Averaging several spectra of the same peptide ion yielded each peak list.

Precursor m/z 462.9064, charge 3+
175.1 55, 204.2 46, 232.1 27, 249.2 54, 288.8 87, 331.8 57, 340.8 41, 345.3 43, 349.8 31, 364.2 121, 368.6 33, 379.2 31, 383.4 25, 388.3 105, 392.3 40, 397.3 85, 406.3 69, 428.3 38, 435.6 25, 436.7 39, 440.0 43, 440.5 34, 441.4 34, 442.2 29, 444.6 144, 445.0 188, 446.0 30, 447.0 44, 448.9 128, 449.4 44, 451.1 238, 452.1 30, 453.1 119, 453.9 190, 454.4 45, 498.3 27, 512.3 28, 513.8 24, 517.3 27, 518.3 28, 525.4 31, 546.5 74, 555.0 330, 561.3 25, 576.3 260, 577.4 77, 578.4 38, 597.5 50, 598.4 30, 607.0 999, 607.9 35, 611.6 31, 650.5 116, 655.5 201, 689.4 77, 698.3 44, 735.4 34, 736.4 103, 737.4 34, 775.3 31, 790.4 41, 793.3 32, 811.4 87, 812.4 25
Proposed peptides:
- SSGEHVTLLVC(+57.02)GK	almost certain
Mods: carbamidomethylation on C11
Elemental formula: C58H99N17O20S
Calculated monoisotopic mass: 1385.6973 Da
Explained intensity: 45%
Order taken from the database: L9-V10, C11-K13
Fragment matches: 175.1 = b2; 232.1 = b3; 288.8 = y5^2+; 345.3 = y6^2+; 364.2 = y3; 397.3 = b8-H2O^2+; 453.9 = b9-H2O^2+; 498.3 = b5; 512.3 = b10^2+; 513.8 = y9^2+; 576.3 = y5; 577.4 = y5 M+1; 607.0 = y11^2+; 650.5 = y12^2+; 689.4 = y6; 698.3 = b7; 790.4 = y7; 811.4 = b8; 812.4 = b8 M+1

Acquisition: Sample origin: Rattus norvegicus. Acquired with CID fragmentation. The fragment scans are low resolution (about ±0.5 m/z).